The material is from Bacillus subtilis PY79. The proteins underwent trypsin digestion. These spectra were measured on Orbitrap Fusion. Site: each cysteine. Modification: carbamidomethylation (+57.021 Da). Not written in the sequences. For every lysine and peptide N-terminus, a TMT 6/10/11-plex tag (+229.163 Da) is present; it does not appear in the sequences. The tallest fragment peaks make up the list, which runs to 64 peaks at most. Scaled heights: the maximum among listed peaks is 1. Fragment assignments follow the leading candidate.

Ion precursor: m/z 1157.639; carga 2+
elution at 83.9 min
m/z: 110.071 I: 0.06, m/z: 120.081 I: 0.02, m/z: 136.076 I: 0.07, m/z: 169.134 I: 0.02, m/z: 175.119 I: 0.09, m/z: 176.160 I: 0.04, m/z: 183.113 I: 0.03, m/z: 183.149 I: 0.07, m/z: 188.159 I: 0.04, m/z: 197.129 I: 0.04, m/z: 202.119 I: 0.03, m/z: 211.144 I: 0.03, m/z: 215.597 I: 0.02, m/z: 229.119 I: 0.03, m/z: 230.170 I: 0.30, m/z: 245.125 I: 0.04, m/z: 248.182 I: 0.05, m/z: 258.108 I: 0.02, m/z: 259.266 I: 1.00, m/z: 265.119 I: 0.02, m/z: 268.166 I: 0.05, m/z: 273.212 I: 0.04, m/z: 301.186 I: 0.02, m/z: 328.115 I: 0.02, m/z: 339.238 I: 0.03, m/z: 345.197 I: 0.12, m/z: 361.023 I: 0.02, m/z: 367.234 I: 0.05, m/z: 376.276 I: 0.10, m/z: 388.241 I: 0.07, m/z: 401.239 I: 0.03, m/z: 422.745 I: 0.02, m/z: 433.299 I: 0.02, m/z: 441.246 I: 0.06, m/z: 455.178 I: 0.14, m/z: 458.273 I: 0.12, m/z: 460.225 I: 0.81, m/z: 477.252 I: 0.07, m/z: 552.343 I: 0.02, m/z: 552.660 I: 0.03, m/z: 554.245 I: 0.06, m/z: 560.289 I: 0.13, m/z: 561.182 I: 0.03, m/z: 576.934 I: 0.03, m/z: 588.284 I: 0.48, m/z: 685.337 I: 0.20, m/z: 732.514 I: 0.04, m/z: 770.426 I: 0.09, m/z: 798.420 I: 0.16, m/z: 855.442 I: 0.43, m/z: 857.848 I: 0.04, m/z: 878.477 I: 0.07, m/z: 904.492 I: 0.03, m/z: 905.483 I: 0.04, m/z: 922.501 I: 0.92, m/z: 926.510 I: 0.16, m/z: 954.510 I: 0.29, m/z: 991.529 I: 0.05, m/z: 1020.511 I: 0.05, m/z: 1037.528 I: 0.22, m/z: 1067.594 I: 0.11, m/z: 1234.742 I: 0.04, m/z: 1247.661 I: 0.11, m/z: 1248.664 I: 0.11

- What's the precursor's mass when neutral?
  2313.263 Da, from (m/z − 1.00728) × 2.

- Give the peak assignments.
  136.076: immonium Y
169.134: internal PV-CO
175.119: y1
183.149: internal PI-CO
197.129: internal PV
211.144: internal PI
229.119: internal ID
230.170: cleaved tag
245.125: y2-NH3
265.119: internal YT
268.166: internal PIG
345.197: b1
367.234: internal PIGV
441.246: y4-NH3
458.273: y4
460.225: b2
560.289: a3
588.284: b3
685.337: b4
770.426: a5
798.420: b5
855.442: b6
904.492: y8-H2O
922.501: y8
926.510: a7
954.510: b7
1020.511: y9-NH3
1037.528: y9
1067.594: b8
1247.661: y11
1248.664: y11 M+1

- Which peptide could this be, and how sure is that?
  {"DDQPIGVIPIDSIYTPVSR": "90%"}

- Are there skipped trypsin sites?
  No site was missed.